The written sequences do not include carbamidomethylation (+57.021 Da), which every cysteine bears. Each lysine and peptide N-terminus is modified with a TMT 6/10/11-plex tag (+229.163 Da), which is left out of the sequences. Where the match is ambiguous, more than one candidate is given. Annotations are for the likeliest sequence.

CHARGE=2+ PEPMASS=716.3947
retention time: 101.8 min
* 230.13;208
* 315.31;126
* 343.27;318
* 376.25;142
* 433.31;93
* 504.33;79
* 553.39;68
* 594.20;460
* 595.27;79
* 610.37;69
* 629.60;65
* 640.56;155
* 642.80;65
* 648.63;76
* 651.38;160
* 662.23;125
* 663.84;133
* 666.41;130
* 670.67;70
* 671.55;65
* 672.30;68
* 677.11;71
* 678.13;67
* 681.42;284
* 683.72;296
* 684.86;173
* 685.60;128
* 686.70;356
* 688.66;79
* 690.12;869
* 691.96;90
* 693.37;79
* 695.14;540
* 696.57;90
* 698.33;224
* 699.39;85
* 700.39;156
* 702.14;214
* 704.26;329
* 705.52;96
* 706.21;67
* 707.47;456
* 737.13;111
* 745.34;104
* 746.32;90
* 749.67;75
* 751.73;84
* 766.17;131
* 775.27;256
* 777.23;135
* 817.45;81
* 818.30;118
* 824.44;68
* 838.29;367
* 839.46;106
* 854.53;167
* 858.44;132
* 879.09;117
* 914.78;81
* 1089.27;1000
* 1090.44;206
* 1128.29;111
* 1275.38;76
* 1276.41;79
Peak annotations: 594.20 = y5 | 766.17 = y7 | 879.09 = y8 | 1089.27 = y10 | 343.27 = b1 | 553.39 = b3 | 666.41 = b4 | 838.29 = b6 | 705.52 = b5-18 | 315.31 = a1 | 707.47 = prec-18^2 | 595.27 = y5 M+1 | 839.46 = b6 M+1 | 1090.44 = y10 M+1
What it could be:
#1 LPILGDACSTR	0.90
Formula: C58[13C]4H107N16[15N]O19S
Calculated mass: 1430.7754 Da
Error: -0.4 ppm
Backbone bonds with an ion: 4 of 10
Protein match: WD repeat-containing protein 19 (WDR19, Q8NEZ3)
Protein's organism: Homo sapiens
Residues the ladder does not order: P2-I3, G5-D6, A7-R11

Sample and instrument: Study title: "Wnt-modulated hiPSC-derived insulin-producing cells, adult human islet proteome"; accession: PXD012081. Origin (species): Homo sapiens. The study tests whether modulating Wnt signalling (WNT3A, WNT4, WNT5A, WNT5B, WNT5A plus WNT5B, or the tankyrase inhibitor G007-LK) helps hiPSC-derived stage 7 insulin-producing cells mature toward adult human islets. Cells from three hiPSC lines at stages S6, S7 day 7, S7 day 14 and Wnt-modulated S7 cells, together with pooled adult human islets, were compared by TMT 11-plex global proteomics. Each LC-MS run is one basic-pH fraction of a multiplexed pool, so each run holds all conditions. Sample details: run type: fraction series; material: hiPSC-derived pancreatic endocrine cells and adult pancreatic islets (mixed in TMT pool); extract: basic pH reversed-phase peptide fraction. Proteins were subjected to digestion with trypsin. The instrument in this experiment was Orbitrap Fusion; ions were fragmented by CID. Fragment masses are of low resolution, good to about 0.5 m/z.